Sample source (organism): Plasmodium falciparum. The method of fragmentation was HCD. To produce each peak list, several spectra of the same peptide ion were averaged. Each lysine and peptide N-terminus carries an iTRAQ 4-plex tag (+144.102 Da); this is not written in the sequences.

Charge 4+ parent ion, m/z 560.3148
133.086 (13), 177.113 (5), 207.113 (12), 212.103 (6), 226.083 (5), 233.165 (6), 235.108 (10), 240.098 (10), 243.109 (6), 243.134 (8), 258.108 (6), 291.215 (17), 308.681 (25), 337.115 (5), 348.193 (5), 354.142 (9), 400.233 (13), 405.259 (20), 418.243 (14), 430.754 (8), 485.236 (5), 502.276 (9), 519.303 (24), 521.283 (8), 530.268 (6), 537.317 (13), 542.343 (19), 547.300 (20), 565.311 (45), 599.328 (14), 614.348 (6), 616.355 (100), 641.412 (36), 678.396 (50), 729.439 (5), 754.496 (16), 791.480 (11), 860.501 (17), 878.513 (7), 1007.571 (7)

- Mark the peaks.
  291.215 (y1 +K), 405.259 (y2 +N), 519.303 (y3 +N), 616.355 (y4 +P), 308.681 (y4(2+)), 729.439 (y5 +L), 418.243 (b3 +ATT), 565.311 (b4 +F), 678.396 (b5 +L), 791.480 (b6 +L), 878.513 (b7 +S), 502.276 (y3-NH3), 599.328 (y4-NH3), 400.233 (b3-H2O), 547.300 (b4-H2O), 860.501 (b7-H2O), 1007.571 (b8-H2O), 537.317 (a4), 207.113 (int SF-CO), 212.103 (int PN), 235.108 (int SF), 240.098 (int EQ-H2O), 243.109 (int QN), 243.134 (int LE), 258.108 (int EQ), 348.193 (int LSF), 485.236 (int LEQN)

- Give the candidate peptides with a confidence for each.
  #1 ATTFLLSFLEQNLPNNK [firm, 99%]

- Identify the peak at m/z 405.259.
  Peak m/z 405.259 -> y2: the last 2 residues (NK), charge 1+.

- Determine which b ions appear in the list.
  b3, b4, b5, b6 and b7.